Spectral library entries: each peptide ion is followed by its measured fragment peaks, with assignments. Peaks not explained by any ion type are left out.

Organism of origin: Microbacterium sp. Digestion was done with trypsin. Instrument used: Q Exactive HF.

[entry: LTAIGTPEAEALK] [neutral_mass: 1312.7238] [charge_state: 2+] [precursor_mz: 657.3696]
|| Ion m/z || Height || Annotation ||
|| 129.103 || 7 || y1-H2O ||
|| 130.087 || 3 || y1-NH3 ||
|| 145.097 || 3 || int TA-CO ||
|| 147.113 || 8 || y1 ||
|| 157.134 || 40 || int AI-CO ||
|| 171.113 || 3 || int IG ||
|| 173.093 || 7 || int TA ||
|| 185.129 || 12 || int AI ||
|| 187.144 || 34 || a2 ||
|| 197.129 || 78 || b2-H2O ||
|| 215.139 || 28 || b2 ||
|| 227.102 || 3 || int PE ||
|| 242.149 || 3 || int AIG ||
|| 254.150 || 3 || int IGT-H2O ||
|| 268.165 || 100 || b3-H2O ||
|| 272.160 || 3 || int IGT ||
|| 286.175 || 25 || b3 ||
|| 298.141 || 9 || int PEA ||
|| 331.233 || 7 || y3 ||
|| 343.197 || 8 || int TAIG ||
|| 427.183 || 9 || int PEAE ||
|| 460.278 || 3 || y4 ||
|| 498.221 || 9 || int PEAEA ||
|| 531.314 || 10 || y5 ||
|| 757.408 || 61 || y7 ||
|| 858.457 || 14 || y8 ||
|| 897.469 || 17 || y9-H2O ||
|| 915.478 || 98 || y9 ||
|| 1028.561 || 23 || y10 ||
|| 1081.597 || 3 || y11-H2O ||
|| 1099.600 || 27 || y11 ||
|| 1200.641 || 3 || y12 ||
Confidence: almost certain

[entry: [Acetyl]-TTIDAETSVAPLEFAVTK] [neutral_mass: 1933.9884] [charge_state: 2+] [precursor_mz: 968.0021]
|| Ion m/z || Height || Annotation ||
|| 227.103 || 82 || b2-H2O ||
|| 245.113 || 19 || b2 ||
|| 248.161 || 15 || y2 ||
|| 330.165 || 63 || int TID ||
|| 330.204 || 16 || a3 ||
|| 340.186 || 89 || b3-H2O ||
|| 347.229 || 12 || y3 ||
|| 358.196 || 96 || b3 ||
|| 418.266 || 18 || y4 ||
|| 455.213 || 18 || b4-H2O ||
|| 473.226 || 81 || b4 ||
|| 487.258 || 13 || int PLEF ||
|| 544.264 || 81 || b5 ||
|| 558.293 || 13 || int PLEFA ||
|| 565.338 || 14 || y5 ||
|| 673.303 || 23 || b6 ||
|| 904.521 || 100 || y8 ||
|| 975.558 || 85 || y9 ||
|| 1074.623 || 20 || y10 ||
|| 1075.624 || 21 || y10 isotope ||
Confidence: almost certain

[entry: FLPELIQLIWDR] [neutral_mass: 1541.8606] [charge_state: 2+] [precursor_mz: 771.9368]
|| Ion m/z || Height || Annotation ||
|| 120.081 || 100 || F immonium ||
|| 175.119 || 31 || y1 ||
|| 199.108 || 8 || int PE-CO ||
|| 227.102 || 47 || int PE ||
|| 233.165 || 27 || a2 ||
|| 340.187 || 34 || int LPE ||
|| 702.398 || 8 || y5 ||
|| 830.450 || 28 || y6 ||
|| 943.534 || 24 || y7 ||
|| 1056.628 || 12 || y8 ||
|| 1282.718 || 27 || y10 ||
Confidence: almost certain

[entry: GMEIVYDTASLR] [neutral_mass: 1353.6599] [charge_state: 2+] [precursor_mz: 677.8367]
|| Ion m/z || Height || Annotation ||
|| 102.055 || 10 || E immonium ||
|| 136.076 || 34 || Y immonium ||
|| 145.097 || 40 || int TA-CO ||
|| 161.074 || 57 || a2 ||
|| 173.092 || 51 || int TA ||
|| 175.119 || 25 || y1 ||
|| 185.165 || 41 || int IV-CO ||
|| 189.069 || 92 || b2 ||
|| 213.160 || 9 || int IV ||
|| 318.111 || 80 || b3 ||
|| 375.238 || 11 || y3 ||
|| 547.319 || 37 || y5 ||
|| 662.348 || 33 || y6 ||
|| 825.411 || 100 || y7 ||
|| 924.482 || 80 || y8 ||
|| 1037.550 || 35 || y9 ||
Confidence: almost certain

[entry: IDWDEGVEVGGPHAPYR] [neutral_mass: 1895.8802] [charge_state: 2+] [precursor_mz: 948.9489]
|| Ion m/z || Height || Annotation ||
|| 159.092 || 100 || W immonium ||
|| 175.120 || 23 || y1 ||
|| 229.119 || 28 || b2 ||
|| 435.237 || 75 || y3 ||
|| 506.271 || 26 || y4 ||
|| 797.406 || 16 || y7 ||
|| 854.431 || 81 || y8 ||
|| 953.497 || 24 || y9 ||
|| 954.493 || 24 || y9 isotope ||
|| 1082.545 || 29 || y10 ||
|| 1238.631 || 16 || y12 ||
Confidence: almost certain